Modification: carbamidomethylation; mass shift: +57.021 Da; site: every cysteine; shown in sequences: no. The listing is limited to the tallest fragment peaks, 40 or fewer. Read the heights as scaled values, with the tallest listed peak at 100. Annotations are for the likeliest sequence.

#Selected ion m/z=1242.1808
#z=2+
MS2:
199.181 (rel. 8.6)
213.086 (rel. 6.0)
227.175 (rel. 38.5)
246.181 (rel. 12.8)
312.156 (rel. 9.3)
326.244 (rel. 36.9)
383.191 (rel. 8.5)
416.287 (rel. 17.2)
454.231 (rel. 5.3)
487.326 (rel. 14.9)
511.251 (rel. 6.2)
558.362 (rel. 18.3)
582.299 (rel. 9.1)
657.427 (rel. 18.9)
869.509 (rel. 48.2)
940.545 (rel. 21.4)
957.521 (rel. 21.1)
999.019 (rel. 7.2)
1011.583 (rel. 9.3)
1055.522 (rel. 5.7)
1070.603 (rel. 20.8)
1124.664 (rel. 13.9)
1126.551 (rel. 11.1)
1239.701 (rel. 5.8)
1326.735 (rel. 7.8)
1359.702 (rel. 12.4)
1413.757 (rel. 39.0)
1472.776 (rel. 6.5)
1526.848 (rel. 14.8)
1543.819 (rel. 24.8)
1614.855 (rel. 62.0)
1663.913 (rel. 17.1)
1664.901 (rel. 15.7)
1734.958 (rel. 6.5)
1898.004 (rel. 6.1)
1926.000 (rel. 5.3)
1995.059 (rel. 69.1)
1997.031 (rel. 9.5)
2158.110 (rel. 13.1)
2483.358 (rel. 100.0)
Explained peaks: y2 246.181, y4 416.287, y5 487.326, y6 558.362, y7 657.427, y9 869.509, y10 940.545, y11 1011.583, y12 1124.664, y13 1239.701, y14 1326.735, y15 1413.757, y16 1526.848, y17 1663.913, y18 1734.958, y19 1898.004, y20 1995.059, y21 2158.110, b2 227.175, b3 326.244, b8 957.521, b9 1070.603, b12 1359.702, b13 1472.776, b14 1543.819, b15 1614.855, b18 1926.000, b19 1997.031, b19 2+ 999.019, a2 199.181, precursor 2483.358, int PD 213.086, int PDV 312.156, int APDV 383.191, int PDVAA 454.231, int PDVAAG 511.251, int PYAHL 582.299
Top candidate: LLVYPYAHLSSDLAAPDVAAGIVK
Confidence in the match: 0.99
Modifications: none; Formula: C116H183N27O33; Matched intensity: 96%; Cleavages seen: 19 of 23; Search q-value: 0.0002; Protein match: Threonine--tRNA ligase (thrS, A0A060HL75); Species: Nitrososphaera viennensis; Precursor neutral mass: 2482.347 Da; Order not fixed by the main ion series: P16-D17, G21-I22, V23-K24

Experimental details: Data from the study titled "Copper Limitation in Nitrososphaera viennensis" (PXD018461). Sample: Nitrososphaera viennensis EN76. The study examines how the soil ammonia-oxidizing archaeon Nitrososphaera viennensis responds to copper limitation induced by the chelator TETA. Transcriptomics compared copper-limited and copper-replete cultures. Proteomics covered only two copper-limited cultures harvested on day 13, with no control proteomes. Recorded for this sample: strain: EN76; material: cells; treatment: copper limitation (TETA chelator); time: 13 days; extract: TRIzol protein extract. Protein cleavage by trypsin. Source instrument: Q Exactive Plus. Multiply charged fragments may be listed at their singly charged m/z, since the data were charge-deconvoluted.